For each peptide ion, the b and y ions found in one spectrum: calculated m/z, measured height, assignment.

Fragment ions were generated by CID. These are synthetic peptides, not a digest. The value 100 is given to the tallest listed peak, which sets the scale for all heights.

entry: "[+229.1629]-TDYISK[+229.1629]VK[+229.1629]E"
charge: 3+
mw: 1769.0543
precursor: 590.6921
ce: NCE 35
x: [331.218, 446.245, 481.326, 505.318, 524.842, 604.387, 609.308, 633.379, 662.916, 720.429, 722.392, 812.008, 961.645, 1048.677, 1166.682, 1265.751, 1439.851]
int: [8, 72, 3, 18, 28, 13, 12, 11, 100, 25, 12, 1, 2, 5, 4, 2, 1]
label: ["b1", "b2", "y4^2+", "y2", "y5^2+", "y3", "b3", "b7^2+", "y7^2+", "y8^2+", "b4", "b8^2+", "y4", "y5", "b6", "b7", "y8"]

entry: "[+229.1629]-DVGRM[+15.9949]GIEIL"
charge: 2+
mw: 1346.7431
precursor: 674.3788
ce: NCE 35
x: [245.186, 345.197, 374.229, 402.715, 431.226, 444.266, 487.313, 501.287, 502.284, 544.334, 552.289, 608.831, 657.388, 691.370, 804.424, 847.471, 904.492, 974.529, 1003.560, 1103.572]
int: [2, 46, 2, 4, 3, 8, 5, 3, 1, 10, 100, 68, 14, 1, 1, 1, 7, 3, 33, 4]
label: ["y2", "b1", "y3", "b5^2+", "b6^2+", "b2", "y4", "b3", "y9^2+", "y5", "b8^2+", "b9^2+", "b4", "y6", "b5", "y7", "y8", "b7", "y9", "b8"]

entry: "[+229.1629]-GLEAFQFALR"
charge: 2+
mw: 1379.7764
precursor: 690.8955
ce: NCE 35
x: [287.192, 288.203, 359.240, 400.276, 506.309, 529.318, 600.355, 634.367, 747.424, 781.436, 852.473, 875.482, 981.515, 1022.551, 1093.588, 1094.599, 1206.672]
int: [23, 4, 7, 25, 14, 89, 77, 15, 37, 31, 95, 100, 49, 38, 68, 45, 49]
label: ["b1", "y2", "y3", "b2", "y4", "b3", "b4", "y5", "b5", "y6", "y7", "b6", "y8", "b7", "b8", "y9", "b9"]